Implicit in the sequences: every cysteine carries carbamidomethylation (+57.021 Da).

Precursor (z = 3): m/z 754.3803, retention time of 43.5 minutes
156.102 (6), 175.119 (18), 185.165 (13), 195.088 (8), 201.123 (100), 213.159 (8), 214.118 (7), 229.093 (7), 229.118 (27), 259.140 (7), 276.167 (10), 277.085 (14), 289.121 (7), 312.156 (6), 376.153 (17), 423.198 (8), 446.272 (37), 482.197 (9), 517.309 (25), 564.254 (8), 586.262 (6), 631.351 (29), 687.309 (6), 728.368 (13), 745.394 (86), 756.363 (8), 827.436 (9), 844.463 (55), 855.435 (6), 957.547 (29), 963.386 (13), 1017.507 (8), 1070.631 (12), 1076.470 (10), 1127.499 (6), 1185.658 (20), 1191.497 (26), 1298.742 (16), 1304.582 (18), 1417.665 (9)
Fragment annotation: 175.119: y1 +R, 276.167: y2 +T, 446.272: y4 +GI, 517.309: y5 +A, 631.351: y6 +N, 745.394: y7 +N, 844.463: y8 +V, 957.547: y9 +L, 1070.631: y10 +I, 1185.658: y11 +D, 1298.742: y12 +L, 229.118: b2 +DI, 376.153: b3 +M(ox), 963.386: b8, 482.197: b8++, 1076.470: b9 +L, 1191.497: b10 +D, 1304.582: b11 +I, 1417.665: b12 +L, 259.140: y2-NH3, 728.368: y7-NH3, 827.436: y8-NH3, 312.156: b3-CH4SO, 1127.499: b10-CH4SO, 201.123: a2, 185.165: internal LV-CO, 195.088: internal GH, 213.159: internal LV, 214.118: internal VN, 229.093: internal NN, 277.085: internal M(ox)E, 423.198: internal GHLD
First choice: DIM(ox)ETYGHLDILVNNAGITR (confidence 0.99)
Chemical formula: C97H157N27O33S; Matched intensity: 92%; Bond coverage: 13 of 19; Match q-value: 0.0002; Observed mass: 2260.119 Da; Stretches of unproven order: D1-I2, E4-H8, G17-I18

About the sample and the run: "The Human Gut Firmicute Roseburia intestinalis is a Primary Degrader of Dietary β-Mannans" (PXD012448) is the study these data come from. The specimen is from Roseburia intestinalis L1-82. Sample conditions: strain: L1-82; genome: PRJNA30005; medium: YCFA with 0.5% acetylated galactoglucomannan; time: mid-exponential phase. The peptides come from proteins digested with trypsin. Mass spectrometer Q Exactive, fragmentation HCD.